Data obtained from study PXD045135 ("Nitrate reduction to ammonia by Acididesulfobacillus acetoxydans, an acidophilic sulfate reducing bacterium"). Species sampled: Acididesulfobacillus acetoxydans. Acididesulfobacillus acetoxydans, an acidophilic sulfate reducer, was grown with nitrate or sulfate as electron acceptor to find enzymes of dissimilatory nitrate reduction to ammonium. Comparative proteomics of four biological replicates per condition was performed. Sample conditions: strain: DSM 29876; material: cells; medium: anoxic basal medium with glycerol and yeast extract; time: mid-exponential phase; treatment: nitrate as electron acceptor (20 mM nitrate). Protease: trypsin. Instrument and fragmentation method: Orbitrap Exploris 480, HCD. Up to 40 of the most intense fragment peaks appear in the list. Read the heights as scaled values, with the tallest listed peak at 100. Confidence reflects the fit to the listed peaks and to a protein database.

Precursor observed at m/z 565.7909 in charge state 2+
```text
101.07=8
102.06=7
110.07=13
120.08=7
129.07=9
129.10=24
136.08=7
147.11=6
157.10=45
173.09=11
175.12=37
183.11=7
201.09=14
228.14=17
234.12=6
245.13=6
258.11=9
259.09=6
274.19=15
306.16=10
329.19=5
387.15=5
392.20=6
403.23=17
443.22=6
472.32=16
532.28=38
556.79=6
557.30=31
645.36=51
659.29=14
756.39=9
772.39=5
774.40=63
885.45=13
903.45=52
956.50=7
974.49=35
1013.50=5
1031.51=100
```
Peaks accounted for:
y1 175.12
y2 274.19
y3 403.23
y4 532.28
y5 645.36
y6 774.40
y7 903.45
y8 974.49
y9 1031.51
b2 157.10
b3 228.14
y6-H2O 756.39
y7-H2O^2+ 443.22
y9-H2O 1013.50
a2 129.10
parent-H2O^2+ 556.79
GA-CO internal 101.07
GA internal 129.07
AE-CO internal 173.09
AE internal 201.09
GAE internal 258.11
EE internal 259.09
GAEE internal 387.15
imm(E) 102.06
Potential peptides:
1) VGAEELEEVR (0.99)
Mass error: +5.1 ppm
Matched intensity: 79%
Protein: Methionine biosynthesis MetW (DEACI_0197, A0A8S0WVG6)
Neutral mass: 1129.567 Da
Stretches of unproven order: none